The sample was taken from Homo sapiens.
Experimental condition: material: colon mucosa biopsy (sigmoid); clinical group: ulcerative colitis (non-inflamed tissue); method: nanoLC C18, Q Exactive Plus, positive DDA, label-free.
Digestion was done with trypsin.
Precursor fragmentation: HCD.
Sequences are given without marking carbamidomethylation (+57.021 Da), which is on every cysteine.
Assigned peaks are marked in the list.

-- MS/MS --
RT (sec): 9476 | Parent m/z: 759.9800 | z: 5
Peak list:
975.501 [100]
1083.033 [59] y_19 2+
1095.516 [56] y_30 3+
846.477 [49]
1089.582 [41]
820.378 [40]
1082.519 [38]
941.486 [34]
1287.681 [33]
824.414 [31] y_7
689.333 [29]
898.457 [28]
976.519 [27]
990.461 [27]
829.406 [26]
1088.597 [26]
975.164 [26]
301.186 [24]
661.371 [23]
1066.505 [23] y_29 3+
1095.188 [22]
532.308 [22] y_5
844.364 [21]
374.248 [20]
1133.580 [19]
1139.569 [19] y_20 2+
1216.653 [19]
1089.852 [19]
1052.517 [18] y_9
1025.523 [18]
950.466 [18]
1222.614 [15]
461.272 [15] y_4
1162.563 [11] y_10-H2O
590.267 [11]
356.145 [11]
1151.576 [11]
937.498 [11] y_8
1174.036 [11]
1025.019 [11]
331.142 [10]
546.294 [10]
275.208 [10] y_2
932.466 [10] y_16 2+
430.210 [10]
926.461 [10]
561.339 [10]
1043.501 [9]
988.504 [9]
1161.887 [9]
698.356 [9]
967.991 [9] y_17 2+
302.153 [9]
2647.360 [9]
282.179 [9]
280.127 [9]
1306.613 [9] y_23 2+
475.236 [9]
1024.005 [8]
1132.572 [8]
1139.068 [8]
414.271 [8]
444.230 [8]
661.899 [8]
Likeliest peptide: VLVSLSAGGRDEGNYLDDALVRQ[Deamidated]DAQDLYEAGEKK
Confidence: doubtful, 35%
Other candidates: VLVSLSAGGRDEGN[Deamidated]YLDDALVRQDAQDLYEAGEKK [doubtful, 35%]; VLVSLSAGGRDEGNYLDDALVRQDAQ[Deamidated]DLYEAGEKK [doubtful, 15%]; VLVSLSAGGRDEGNYLDDALVRQDAQDLYEAGEKK as its M+1 isotope [doubtful, 10%]
Source protein: Annexin A4 (ANXA4, P09525) | Residues: 151-185 | Taxon: Homo sapiens | Measured neutral mass: 3794.864 Da